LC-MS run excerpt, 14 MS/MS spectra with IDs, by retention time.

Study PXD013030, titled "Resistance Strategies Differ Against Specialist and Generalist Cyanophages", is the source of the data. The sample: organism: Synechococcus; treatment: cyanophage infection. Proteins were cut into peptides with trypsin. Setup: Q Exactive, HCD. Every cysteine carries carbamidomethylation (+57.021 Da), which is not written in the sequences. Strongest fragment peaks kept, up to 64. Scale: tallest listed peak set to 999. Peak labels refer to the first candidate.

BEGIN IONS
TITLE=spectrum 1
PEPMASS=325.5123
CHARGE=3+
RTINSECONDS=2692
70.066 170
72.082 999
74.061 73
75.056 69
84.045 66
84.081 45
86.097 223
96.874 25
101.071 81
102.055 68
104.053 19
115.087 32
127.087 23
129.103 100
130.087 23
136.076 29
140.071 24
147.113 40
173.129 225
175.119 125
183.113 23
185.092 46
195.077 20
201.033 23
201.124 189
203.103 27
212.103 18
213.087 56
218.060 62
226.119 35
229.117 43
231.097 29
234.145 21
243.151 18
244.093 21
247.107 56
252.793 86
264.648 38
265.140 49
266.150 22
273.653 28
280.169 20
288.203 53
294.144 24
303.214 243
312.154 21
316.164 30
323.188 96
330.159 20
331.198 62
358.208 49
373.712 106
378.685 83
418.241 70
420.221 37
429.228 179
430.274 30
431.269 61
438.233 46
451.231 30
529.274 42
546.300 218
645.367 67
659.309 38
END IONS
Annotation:
- 175.119: y1 +R
- 303.214: y2 +K
- 418.241: y3 +D
- 546.300: y4 +Q
- 273.653: y4²⁺
- 645.367: y5 +V
- 323.188: y5²⁺
- 373.712: y6²⁺ +T
- 438.233: y7²⁺ +E
- 229.117: b2 +VE
- 529.274: y4-NH3
- 264.648: y4-H2O²⁺
- 265.140: y4-NH3²⁺
- 312.154: b3-H2O
- 201.124: a2
- 203.103: internal ET-CO
- 213.087: internal ET-H2O
- 231.097: internal ET
- 244.093: internal QD
- 72.082: imm V
- 74.061: imm T
- 84.045: imm E-H2O
- 84.081: imm K-NH3
- 101.071: imm Q
- 102.055: imm E
Proposed sequence: VETVQDKR
Probability correct: 90%
Explained intensity: 57%
Stretches of unproven order: none

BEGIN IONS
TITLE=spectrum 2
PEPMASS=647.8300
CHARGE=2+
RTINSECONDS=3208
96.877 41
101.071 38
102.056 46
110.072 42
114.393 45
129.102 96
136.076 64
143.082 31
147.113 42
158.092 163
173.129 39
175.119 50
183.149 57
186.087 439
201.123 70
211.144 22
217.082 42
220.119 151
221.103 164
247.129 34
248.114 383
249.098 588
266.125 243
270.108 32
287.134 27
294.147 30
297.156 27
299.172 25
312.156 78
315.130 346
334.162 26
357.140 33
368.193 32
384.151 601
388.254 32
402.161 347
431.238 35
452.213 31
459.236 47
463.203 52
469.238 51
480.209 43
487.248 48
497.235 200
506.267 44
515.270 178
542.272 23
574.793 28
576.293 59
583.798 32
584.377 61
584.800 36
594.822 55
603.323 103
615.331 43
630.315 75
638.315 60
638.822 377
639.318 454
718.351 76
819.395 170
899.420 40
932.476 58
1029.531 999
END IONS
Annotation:
- 175.119: y1 +R
- 431.238: y4 +ANA
- 603.323: y6 +TA
- 718.351: y7 +D
- 819.395: y8 +T
- 932.476: y9 +L
- 1029.531: y10 +P
- 515.270: y10²⁺
- 583.798: y11²⁺ +H
- 266.125: b2 +QH
- 158.092: y1-NH3
- 506.267: y10-H2O²⁺
- 574.793: y11-H2O²⁺
- 248.114: b2-H2O
- 249.098: b2-NH3
- 459.236: b4-NH3
- 101.071: a1
- 638.822: prec-H2O²⁺
- 639.318: prec-NH3²⁺
- 143.082: internal AA
- 183.149: internal PL-CO
- 186.087: internal AN
- 211.144: internal PL
- 217.082: internal TD
- 110.072: imm H
Proposed sequence: QHPLTDTAANAR
Probability correct: 99%
Explained intensity: 59%
Stretches of unproven order: T7-A8, A9-A11

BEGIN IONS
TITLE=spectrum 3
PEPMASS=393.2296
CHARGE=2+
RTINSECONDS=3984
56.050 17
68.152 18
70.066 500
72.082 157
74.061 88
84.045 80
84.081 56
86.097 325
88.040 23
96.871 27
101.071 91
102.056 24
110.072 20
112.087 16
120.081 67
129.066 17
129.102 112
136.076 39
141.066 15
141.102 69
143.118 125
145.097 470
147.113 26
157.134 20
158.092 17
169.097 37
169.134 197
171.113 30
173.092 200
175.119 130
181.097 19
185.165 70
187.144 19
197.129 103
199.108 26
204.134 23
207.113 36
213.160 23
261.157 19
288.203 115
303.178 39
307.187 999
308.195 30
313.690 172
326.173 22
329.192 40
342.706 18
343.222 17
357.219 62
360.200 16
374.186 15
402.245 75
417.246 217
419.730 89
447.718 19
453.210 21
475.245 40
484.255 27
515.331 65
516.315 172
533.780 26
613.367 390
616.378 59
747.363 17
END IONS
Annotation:
- 175.119: y1 +R
- 288.203: y2 +I
- 417.246: y3 +E
- 516.315: y4 +V
- 613.367: y5 +P
- 307.187: y5²⁺
- 342.706: y6²⁺ +A
- 173.092: b2 +TA
- 158.092: y1-NH3
- 74.061: a1
- 145.097: a2
- 141.102: internal AP-CO
- 169.097: internal AP
- 169.134: internal PV-CO
- 197.129: internal PV
- 326.173: internal PVE
- 70.066: imm P
- 72.082: imm V
- 84.045: imm E-H2O
- 86.097: imm L/I
- 102.056: imm E
- 112.087: imm R-NH3
Proposed sequence: TAPVEIR
Probability correct: 99%
Explained intensity: 71%
Stretches of unproven order: none

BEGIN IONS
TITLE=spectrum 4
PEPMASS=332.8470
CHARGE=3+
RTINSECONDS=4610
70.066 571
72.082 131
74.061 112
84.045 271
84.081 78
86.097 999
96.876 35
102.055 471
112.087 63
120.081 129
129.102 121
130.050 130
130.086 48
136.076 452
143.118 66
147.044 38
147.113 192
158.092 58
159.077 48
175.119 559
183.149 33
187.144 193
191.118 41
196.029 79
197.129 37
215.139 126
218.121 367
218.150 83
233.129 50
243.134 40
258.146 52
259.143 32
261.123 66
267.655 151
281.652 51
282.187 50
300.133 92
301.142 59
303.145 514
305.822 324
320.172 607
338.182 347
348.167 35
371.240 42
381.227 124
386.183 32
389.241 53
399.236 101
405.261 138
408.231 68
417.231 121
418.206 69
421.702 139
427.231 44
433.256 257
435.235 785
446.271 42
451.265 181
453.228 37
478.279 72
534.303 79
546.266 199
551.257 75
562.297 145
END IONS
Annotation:
- 175.119: y1 +R
- 338.182: y2 +Y
- 435.235: y3 +P
- 218.121: y3²⁺
- 417.231: y6²⁺ +RLE
- 320.172: b2 +YR
- 433.256: b3 +L
- 562.297: b4 +E
- 281.652: b4²⁺
- 158.092: y1-NH3
- 418.206: y3-NH3
- 546.266: y4-H2O
- 408.231: y6-H2O²⁺
- 303.145: b2-NH3
- 405.261: a3
- 534.303: a4
- 215.139: internal LE-CO
- 233.129: internal PY-CO
- 243.134: internal LE
- 261.123: internal PY
- 381.227: internal RLE-H2O
- 399.236: internal RLE
- 70.066: imm P
- 84.045: imm E-H2O
- 86.097: imm L/I
- 102.055: imm E
- 112.087: imm R-NH3
- 136.076: imm Y
Proposed sequence: YRLEPYR
Probability correct: 99%
Explained intensity: 71%
Stretches of unproven order: none

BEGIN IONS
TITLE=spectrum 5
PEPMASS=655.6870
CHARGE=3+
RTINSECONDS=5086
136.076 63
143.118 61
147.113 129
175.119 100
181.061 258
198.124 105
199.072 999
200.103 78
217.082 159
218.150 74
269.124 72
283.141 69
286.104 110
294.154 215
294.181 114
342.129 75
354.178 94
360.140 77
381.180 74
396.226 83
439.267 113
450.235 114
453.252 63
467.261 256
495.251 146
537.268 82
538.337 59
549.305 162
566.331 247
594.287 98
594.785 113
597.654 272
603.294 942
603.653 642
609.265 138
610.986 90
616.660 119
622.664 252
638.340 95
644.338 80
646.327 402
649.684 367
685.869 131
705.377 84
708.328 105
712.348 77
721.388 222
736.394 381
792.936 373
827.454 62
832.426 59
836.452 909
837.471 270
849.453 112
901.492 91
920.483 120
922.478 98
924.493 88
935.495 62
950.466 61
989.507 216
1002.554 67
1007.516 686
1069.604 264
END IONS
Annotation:
- 175.119: y1 +R
- 705.377: y7
- 901.492: y9 +PV
- 685.869: y13²⁺
- 736.394: y14²⁺ +T
- 792.936: y15²⁺ +L
- 836.452: y16²⁺ +S
- 603.653: y17³⁺ +H
- 622.664: y18³⁺ +G
- 294.154: b3 +VGH
- 827.454: y16-H2O²⁺
- 924.493: y18-H2O²⁺
- 649.684: prec-H2O³⁺
Proposed sequence: VGHSLTQQGRPVSGVMVGR
Probability correct: 90%
Explained intensity: 30%
Stretches of unproven order: Q7-R10, P11-V12, S13-G18

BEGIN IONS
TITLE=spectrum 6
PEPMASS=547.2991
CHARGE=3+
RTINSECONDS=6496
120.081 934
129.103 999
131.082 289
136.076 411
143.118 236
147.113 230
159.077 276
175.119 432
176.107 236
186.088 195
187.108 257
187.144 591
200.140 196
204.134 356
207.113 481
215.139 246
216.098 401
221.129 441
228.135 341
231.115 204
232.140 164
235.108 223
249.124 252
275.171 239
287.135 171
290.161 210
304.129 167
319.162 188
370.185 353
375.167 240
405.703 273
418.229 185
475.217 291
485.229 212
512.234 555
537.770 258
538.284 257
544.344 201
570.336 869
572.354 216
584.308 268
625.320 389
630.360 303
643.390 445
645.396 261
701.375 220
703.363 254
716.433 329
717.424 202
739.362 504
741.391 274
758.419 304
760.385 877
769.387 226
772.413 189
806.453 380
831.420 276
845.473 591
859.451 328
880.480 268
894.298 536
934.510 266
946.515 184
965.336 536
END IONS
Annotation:
- 147.113: y1 +K
- 204.134: y2 +G
- 275.171: y3 +A
- 630.360: y6 +QQV
- 758.419: y7 +Q
- 228.135: b2 +VQ
- 485.229: b4 +EQ
- 584.308: b5 +V
- 769.387: b7 +AN
- 129.103: y1-H2O
- 187.108: y2-NH3
- 741.391: y7-NH3
- 200.140: a2
Proposed sequence: VQEQVANIQQQVAGK
Probability correct: 90%
Explained intensity: 19%
Stretches of unproven order: V1-Q2, E3-Q4, A6-N7, Q10-V12

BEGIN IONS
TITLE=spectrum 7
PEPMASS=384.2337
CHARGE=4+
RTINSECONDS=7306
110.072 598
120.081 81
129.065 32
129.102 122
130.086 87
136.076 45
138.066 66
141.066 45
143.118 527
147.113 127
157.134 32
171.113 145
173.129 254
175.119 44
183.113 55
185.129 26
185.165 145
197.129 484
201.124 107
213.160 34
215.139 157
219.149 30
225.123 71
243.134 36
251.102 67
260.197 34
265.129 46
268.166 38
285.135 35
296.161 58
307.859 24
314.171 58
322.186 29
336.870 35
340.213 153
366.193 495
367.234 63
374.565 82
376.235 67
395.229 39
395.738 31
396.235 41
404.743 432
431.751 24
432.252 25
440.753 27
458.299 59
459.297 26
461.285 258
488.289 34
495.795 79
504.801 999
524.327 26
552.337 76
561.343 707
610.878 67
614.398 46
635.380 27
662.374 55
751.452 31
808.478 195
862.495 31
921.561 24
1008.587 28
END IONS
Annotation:
- 147.113: y1 +K
- 260.197: y2 +L
- 458.299: y4 +PT
- 614.398: y5 +R
- 751.452: y6 +H
- 376.235: y6²⁺
- 808.478: y7 +G
- 404.743: y7²⁺
- 921.561: y8 +I
- 461.285: y8²⁺
- 307.859: y8³⁺
- 1008.587: y9 +S
- 504.801: y9²⁺
- 336.870: y9³⁺
- 561.343: y10²⁺ +I
- 374.565: y10³⁺
- 610.878: y11²⁺ +V
- 243.134: b2 +EL
- 314.171: b3 +A
- 129.102: y1-H2O
- 130.086: y1-NH3
- 395.738: y7-H2O²⁺
- 495.795: y9-H2O²⁺
- 552.337: y10-H2O²⁺
- 225.123: b2-H2O
- 296.161: b3-H2O
- 395.229: b4-H2O
- 215.139: a2
- 143.118: internal AV-CO
- 157.134: internal LA-CO
- 171.113: internal AV
- 173.129: internal IS-CO
- 183.113: internal IS-H2O
- 185.129: internal LA
- 185.165: internal VI-CO
- 201.124: internal IS
- 213.160: internal VI
- 110.072: imm H
Proposed sequence: ELAVISIGHRPTLK
Probability correct: 99%
Explained intensity: 74%
Stretches of unproven order: E1-L2, P11-T12

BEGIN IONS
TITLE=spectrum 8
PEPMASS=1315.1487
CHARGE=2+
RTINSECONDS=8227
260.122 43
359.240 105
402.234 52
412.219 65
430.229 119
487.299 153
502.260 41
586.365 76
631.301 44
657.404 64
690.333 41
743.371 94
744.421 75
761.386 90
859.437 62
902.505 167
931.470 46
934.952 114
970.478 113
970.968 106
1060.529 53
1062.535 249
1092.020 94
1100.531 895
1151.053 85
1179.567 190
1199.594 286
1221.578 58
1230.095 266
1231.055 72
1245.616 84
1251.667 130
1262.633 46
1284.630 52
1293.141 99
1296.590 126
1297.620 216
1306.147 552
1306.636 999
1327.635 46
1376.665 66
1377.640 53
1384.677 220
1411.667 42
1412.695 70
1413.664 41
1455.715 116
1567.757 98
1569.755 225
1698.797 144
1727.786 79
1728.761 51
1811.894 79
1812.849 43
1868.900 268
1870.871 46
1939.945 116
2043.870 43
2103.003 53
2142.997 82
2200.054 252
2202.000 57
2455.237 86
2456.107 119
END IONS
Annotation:
- 359.240: y3 +AIR
- 487.299: y4 +Q
- 586.365: y5 +V
- 657.404: y6 +A
- 902.505: y9 +GTS
- 1062.535: y10 +C
- 1199.594: y11 +H
- 1384.677: y13 +GQ
- 1455.715: y14 +A
- 1569.755: y15 +N
- 1698.797: y16 +E
- 1811.894: y17 +L
- 1868.900: y18 +G
- 934.952: y18²⁺
- 1939.945: y19 +A
- 970.478: y19²⁺
- 2103.003: y20 +Y
- 2200.054: y21 +P
- 1100.531: y21²⁺
- 1151.053: y22²⁺ +T
- 1179.567: y23²⁺ +G
- 1230.095: y24²⁺ +T
- 430.229: b5
- 761.386: b8 +PYA
- 1060.529: b11 +GLE
- 1245.616: b13 +NA
- 1567.757: b16 +GQH
- 1727.786: b17 +C
- 2142.997: b22
- 1092.020: y21-NH3²⁺
- 1221.578: y24-NH3²⁺
- 412.219: b5-H2O
- 743.371: b8-H2O
- 1284.630: b14-H2O
- 1412.695: b15-H2O
- 1413.664: b15-NH3
- 402.234: a5
- 1306.147: prec-H2O²⁺
- 1306.636: prec-NH3²⁺
- 260.122: internal TGT
Proposed sequence: AVTGTPYAGLENAGQHCGTSAVQAIR
Probability correct: 99%
Explained intensity: 80%
Stretches of unproven order: A1-V2, G14-Q15, G18-S20, A24-R26

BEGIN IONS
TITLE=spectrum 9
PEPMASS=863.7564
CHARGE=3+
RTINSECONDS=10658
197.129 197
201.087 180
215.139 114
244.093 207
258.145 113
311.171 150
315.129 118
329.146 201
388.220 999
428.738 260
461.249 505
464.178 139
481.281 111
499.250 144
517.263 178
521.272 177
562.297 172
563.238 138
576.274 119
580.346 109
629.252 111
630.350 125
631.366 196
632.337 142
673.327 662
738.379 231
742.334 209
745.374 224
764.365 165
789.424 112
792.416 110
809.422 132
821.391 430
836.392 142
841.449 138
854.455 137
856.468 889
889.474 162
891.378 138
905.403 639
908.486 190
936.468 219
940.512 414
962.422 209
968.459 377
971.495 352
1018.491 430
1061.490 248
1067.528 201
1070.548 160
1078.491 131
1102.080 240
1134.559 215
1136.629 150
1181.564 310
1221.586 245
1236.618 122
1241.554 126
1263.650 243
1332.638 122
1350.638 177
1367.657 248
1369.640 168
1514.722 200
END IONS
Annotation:
- 461.249: y3 +WQK
- 856.468: y7
- 428.738: y7²⁺
- 971.495: y8 +D
- 1134.559: y9 +Y
- 1221.586: y10 +S
- 1350.638: y11 +E
- 201.087: b2 +AE
- 329.146: b3 +Q
- 738.379: b7
- 809.422: b8 +A
- 908.486: b9 +V
- 258.145: y2-NH3
- 311.171: internal PVN
- 481.281: internal PVNVA
- 580.346: internal PVNVAV
Proposed sequence: AEQPVNVAVTTEESYDPQGLWQK
Probability correct: 99%
Explained intensity: 27%
Stretches of unproven order: A1-E2, P4-V7, T10-E12, P17-L20, W21-K23
Probably mixed in: NEAGEQIYGVCSTYLCDIEPGSK [z=3] - b2 244.093, b3 315.129, y4 388.220, y5 517.263, b6 629.252, y6 630.350, b7 742.334, y7 745.374, b8 905.403, b9 962.422, y9 1018.491, b10 1061.490, y12 1369.640

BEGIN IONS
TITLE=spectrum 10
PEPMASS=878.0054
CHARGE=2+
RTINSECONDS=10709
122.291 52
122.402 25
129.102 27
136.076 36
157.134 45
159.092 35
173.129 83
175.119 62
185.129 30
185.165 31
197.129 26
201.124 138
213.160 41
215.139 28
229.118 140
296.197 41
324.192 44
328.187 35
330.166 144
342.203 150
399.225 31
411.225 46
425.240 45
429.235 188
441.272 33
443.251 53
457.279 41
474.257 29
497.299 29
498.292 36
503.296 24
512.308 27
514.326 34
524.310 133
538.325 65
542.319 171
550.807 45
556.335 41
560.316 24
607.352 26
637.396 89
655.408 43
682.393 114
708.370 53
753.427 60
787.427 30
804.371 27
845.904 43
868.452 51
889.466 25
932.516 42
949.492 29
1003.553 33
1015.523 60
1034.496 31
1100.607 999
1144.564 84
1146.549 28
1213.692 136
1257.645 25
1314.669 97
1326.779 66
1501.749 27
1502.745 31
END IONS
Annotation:
- 175.119: y1 +R
- 503.296: y5
- 932.516: y10
- 1003.553: y11 +A
- 1100.607: y12 +P
- 550.807: y12²⁺
- 1213.692: y13 +L
- 607.352: y13²⁺
- 1326.779: y14 +L
- 201.124: b2 +TV
- 330.166: b3 +E
- 429.235: b4 +V
- 542.319: b5 +L
- 655.408: b6 +L
- 411.225: b4-H2O
- 524.310: b5-H2O
- 637.396: b6-H2O
- 173.129: a2
- 514.326: a5
- 157.134: internal LA-CO
- 185.129: internal LA
- 185.165: internal VL-CO
- 197.129: internal TL-H2O
- 213.160: internal VL
- 215.139: internal TL
- 229.118: internal VE
- 324.192: internal EVL-H2O
- 328.187: internal VEV
- 342.203: internal EVL
- 441.272: internal VEVL
Proposed sequence: TVEVLLPAGSTLAGASLR
Probability correct: 99%
Explained intensity: 68%
Stretches of unproven order: T1-V2, G9-A13, G14-L17

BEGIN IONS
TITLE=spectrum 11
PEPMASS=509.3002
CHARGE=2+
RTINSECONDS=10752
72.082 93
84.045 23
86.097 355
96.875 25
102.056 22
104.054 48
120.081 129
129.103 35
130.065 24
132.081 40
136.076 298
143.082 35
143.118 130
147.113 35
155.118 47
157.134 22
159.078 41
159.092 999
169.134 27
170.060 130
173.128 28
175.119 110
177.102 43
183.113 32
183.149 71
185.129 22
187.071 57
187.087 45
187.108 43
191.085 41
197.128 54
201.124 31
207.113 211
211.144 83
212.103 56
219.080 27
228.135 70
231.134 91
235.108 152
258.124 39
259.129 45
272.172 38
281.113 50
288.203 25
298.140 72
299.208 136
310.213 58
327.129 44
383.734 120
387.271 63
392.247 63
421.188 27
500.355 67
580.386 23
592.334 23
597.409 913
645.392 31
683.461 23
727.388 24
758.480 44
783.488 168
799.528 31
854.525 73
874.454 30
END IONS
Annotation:
- 175.119: y1 +R
- 288.203: y2 +L
- 72.082: imm V
- 84.045: imm E-H2O
- 86.097: imm L/I
- 102.056: imm E
Proposed sequence: TSTVVELLR
Probability correct: 85%
Alternative assignments: something else (confidence 15%)
Explained intensity: 10%
Stretches of unproven order: T1-L7

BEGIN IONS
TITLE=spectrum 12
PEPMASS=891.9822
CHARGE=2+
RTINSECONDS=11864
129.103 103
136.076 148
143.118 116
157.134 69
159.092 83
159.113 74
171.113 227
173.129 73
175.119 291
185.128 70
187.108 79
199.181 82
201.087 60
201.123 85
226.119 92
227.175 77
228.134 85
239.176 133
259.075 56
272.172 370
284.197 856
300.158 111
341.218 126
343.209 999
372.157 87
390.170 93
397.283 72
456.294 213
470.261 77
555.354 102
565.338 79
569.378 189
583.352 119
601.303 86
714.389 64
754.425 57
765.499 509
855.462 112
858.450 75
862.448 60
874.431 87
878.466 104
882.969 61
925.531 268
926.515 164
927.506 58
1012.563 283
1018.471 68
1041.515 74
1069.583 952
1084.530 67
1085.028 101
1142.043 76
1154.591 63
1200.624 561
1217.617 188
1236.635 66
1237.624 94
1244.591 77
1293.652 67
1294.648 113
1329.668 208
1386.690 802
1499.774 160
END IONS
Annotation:
- 175.119: y1 +R
- 272.172: y2 +P
- 343.209: y3 +A
- 456.294: y4 +I
- 569.378: y5 +L
- 765.499: y7 +PV
- 925.531: y8 +C
- 1012.563: y9 +S
- 1069.583: y10 +G
- 1200.624: y11 +M
- 1329.668: y12 +E
- 1386.690: y13 +G
- 1499.774: y14 +L
- 171.113: b2 +GL
- 284.197: b3 +L
- 397.283: b4 +L
- 583.352: b6 +GE
- 714.389: b7 +M
- 1018.471: b10 +GSC
- 565.338: b6-H2O
- 143.118: a2
- 555.354: a6
- 157.134: internal IA-CO
- 185.128: internal IA
- 199.181: internal LL-CO
- 227.175: internal LL
- 300.158: internal LGE
Proposed sequence: GLLLGEMGSCPVLIAPR
Probability correct: 99%
Explained intensity: 71%
Stretches of unproven order: G1-L2, P11-V12

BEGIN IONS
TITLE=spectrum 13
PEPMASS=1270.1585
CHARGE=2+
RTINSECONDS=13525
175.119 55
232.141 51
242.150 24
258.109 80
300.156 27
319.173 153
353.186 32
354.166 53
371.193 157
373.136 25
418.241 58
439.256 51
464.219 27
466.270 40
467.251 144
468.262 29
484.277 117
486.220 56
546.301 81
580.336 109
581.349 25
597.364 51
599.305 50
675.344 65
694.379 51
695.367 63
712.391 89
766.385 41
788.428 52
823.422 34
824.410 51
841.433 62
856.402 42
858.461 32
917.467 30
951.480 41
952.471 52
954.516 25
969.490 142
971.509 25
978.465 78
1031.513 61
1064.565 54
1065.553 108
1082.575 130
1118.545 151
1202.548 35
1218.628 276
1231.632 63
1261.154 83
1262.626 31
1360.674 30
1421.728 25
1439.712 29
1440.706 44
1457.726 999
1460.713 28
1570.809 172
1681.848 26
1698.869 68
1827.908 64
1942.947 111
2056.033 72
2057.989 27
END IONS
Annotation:
- 175.119: y1 +R
- 232.141: y2 +G
- 319.173: y3 +S
- 418.241: y4 +V
- 546.301: y5 +Q
- 675.344: y6 +E
- 788.428: y7 +L
- 917.467: y8 +E
- 1031.513: y9 +N
- 1118.545: y10 +S
- 1231.632: y11 +L
- 1360.674: y12 +E
- 1457.726: y13 +P
- 1570.809: y14 +L
- 1698.869: y15 +Q
- 1827.908: y16 +E
- 1942.947: y17 +D
- 2056.033: y18 +L
- 258.109: b2 +QE
- 371.193: b3 +L
- 484.277: b4 +L
- 597.364: b5 +L
- 712.391: b6 +D
- 841.433: b7 +E
- 969.490: b8 +Q
- 1082.575: b9 +L
- 1439.712: y13-H2O
- 1440.706: y13-NH3
- 1681.848: y15-NH3
- 353.186: b3-H2O
- 354.166: b3-NH3
- 466.270: b4-H2O
- 467.251: b4-NH3
- 580.336: b5-NH3
- 694.379: b6-H2O
- 695.367: b6-NH3
- 823.422: b7-H2O
- 824.410: b7-NH3
- 951.480: b8-H2O
- 952.471: b8-NH3
- 1064.565: b9-H2O
- 1065.553: b9-NH3
- 1261.154: prec-H2O²⁺
- 242.150: internal QL
- 373.136: internal DEQ
- 486.220: internal LDEQ
Proposed sequence: QELLLDEQLPELSNELEQVSGR
Probability correct: 90%
Explained intensity: 83%
Stretches of unproven order: Q1-E2

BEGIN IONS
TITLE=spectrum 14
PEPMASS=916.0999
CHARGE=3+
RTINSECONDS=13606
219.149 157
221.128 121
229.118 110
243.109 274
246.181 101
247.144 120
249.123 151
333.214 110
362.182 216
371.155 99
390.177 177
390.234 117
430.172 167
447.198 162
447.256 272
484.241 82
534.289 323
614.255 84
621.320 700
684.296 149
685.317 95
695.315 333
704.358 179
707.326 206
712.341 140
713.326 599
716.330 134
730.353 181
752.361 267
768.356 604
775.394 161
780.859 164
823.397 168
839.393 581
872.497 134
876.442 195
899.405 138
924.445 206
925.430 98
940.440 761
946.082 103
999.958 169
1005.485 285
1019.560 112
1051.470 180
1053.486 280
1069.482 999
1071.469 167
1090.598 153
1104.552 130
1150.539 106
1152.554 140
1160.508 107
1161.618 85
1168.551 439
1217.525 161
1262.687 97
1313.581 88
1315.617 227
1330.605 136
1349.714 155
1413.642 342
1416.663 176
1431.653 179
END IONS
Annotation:
- 246.181: y2 +VK
- 333.214: y3 +S
- 390.234: y4 +G
- 447.256: y5 +G
- 534.289: y6 +S
- 621.320: y7 +S
- 768.356: y8 +M(+15.99)
- 839.393: y9 +A
- 940.440: y10 +T
- 1069.482: y11 +E
- 1168.551: y12 +V
- 1315.617: y13 +F
- 1416.663: y14 +T
- 1150.539: y22²⁺
- 243.109: b3 +AGN
- 390.177: b4 +F
- 447.198: b5 +G
- 730.353: b8 +PSV
- 1160.508: b11 +WDE
- 1217.525: b12 +G
- 1330.605: b13 +L
- 1431.653: b14 +T
- 704.358: y8-CH4SO
- 775.394: y9-CH4SO
- 876.442: y10-CH4SO
- 1005.485: y11-CH4SO
- 1051.470: y11-H2O
- 1104.552: y12-CH4SO
- 999.958: y19-H2O²⁺
- 430.172: b5-NH3
- 614.255: b7-NH3
- 712.341: b8-H2O
- 713.326: b8-NH3
- 899.405: b9-NH3
- 1313.581: b13-NH3
- 1413.642: b14-H2O
- 362.182: a4
- 219.149: internal FV-CO
- 221.128: internal TF-CO
- 229.118: internal VE
- 247.144: internal FV
- 249.123: internal TF
Proposed sequence: AGNFGPSVWDEGLTFVETAM(+15.99)SSGGSVK
Probability correct: 90%
Explained intensity: 76%
Stretches of unproven order: A1-N3, P6-V8, W9-E11, V26-K27